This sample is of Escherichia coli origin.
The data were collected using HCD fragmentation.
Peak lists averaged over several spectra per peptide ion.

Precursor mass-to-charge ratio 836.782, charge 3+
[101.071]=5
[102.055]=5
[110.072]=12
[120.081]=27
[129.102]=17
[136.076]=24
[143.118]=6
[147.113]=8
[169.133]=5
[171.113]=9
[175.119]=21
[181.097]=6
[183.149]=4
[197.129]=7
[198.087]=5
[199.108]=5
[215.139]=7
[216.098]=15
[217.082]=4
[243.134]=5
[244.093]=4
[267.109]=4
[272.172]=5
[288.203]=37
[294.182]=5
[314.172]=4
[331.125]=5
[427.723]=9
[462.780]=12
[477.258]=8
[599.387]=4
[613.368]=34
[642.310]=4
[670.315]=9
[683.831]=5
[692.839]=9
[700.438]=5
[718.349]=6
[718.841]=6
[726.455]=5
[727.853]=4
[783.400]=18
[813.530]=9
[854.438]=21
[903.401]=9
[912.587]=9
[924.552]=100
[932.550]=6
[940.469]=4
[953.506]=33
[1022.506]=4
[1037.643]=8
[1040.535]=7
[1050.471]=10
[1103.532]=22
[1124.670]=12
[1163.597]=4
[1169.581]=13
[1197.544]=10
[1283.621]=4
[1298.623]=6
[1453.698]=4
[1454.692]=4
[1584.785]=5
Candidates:
1. RPSEEAIAVSENTSLPTLPLDLR, very high
Modified residues: none
Theoretical neutral mass: 2507.3231 Da
Matched intensity: 66%
Backbone bonds with an ion: 14 of 22
Fragment annotation:
175.119	y1
288.203	y2
613.368	y5
726.455	y6
924.552	y8
462.780	y8^2+
1037.643	y9
1124.670	y10
670.315	b6
783.400	b7
854.438	b8
427.723	b8^2+
953.506	b9
477.258	b9^2+
1040.535	b10
1169.581	b11
1283.621	b12
642.310	b12^2+
692.839	b13^2+
1584.785	b15
683.831	b13-18^2+
1453.698	b14-18
143.118	int. AV-28
171.113	int. AV
181.097	int. PT-18
197.129	int. TL-18
198.087	int. NT-18
199.108	int. PT
215.139	int. TL
216.098	int. NT
217.082	int. SE
244.093	int. EN
314.172	int. EAI
331.125	int. SEN
102.055	imm. E
1454.692	b14-18 13C